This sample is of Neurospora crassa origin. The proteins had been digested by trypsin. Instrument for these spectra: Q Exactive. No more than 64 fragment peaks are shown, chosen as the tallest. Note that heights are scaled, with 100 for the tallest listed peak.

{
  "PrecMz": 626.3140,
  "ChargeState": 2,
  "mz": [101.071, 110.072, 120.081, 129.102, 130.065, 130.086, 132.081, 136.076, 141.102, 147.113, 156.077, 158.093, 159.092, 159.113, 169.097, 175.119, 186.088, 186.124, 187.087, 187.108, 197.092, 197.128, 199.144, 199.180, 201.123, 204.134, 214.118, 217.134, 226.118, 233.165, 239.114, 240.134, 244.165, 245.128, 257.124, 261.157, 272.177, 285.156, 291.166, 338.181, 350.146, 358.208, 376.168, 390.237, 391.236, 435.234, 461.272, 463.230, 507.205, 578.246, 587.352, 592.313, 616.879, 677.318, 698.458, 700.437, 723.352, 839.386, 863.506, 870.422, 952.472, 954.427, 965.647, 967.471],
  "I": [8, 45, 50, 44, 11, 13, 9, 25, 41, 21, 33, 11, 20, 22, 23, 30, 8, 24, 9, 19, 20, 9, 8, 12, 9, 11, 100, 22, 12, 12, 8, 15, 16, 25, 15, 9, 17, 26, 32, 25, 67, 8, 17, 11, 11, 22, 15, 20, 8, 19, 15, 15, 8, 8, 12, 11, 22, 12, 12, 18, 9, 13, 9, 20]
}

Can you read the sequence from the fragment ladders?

With m/z 626.3140 and charge 2+, the precursor has a neutral mass of 1250.613 Da.

We read the y series from the C-terminus, starting from water plus a proton (19.018):
y1 147.113: +128.095 = K
y2 204.134: +57.021 = G
y3 291.166: +87.032 = S
y4 390.237: +99.071 = V
y5 461.272: +71.035 = A
y6 592.313: +131.041 = M
y7 723.352: +131.039 = M
y8 870.422: +147.070 = F
y9 967.471: +97.049 = P
Delta mass, final y ion to intact peptide (MH+): 284.15 = tentatively Q + R, order unknown

b ions: N-terminus first, starting mass one proton (1.007):
b2 214.118: +213.111 = tentatively G + R, or N + V, order unknown
b3 285.156: +71.038 = A

These singly charged ions give only part of the sequence: (213.111 Da)APFMMAVSGK.

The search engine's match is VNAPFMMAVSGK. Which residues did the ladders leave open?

Gap 213.111 -> VN (213.111)
Total: 1250.615 Da calculated, 1250.613 Da from the precursor.

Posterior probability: 99%
Peak assignments: Imm-F = 120.081, y1-H2O = 129.102, y1-NH3 = 130.086, y1 = 147.113, a2 = 186.124, y2-NH3 = 187.108, b2-NH3 = 197.092, y2 = 204.134, b2 = 214.118, b3 = 285.156, y3 = 291.166, internal-PFM = 376.168, y4 = 390.237, y5 = 461.272, internal-PFMMA = 578.246, y6 = 592.313, internal-PFMMAV = 677.318, y7 = 723.352, y8 = 870.422, y9 = 967.471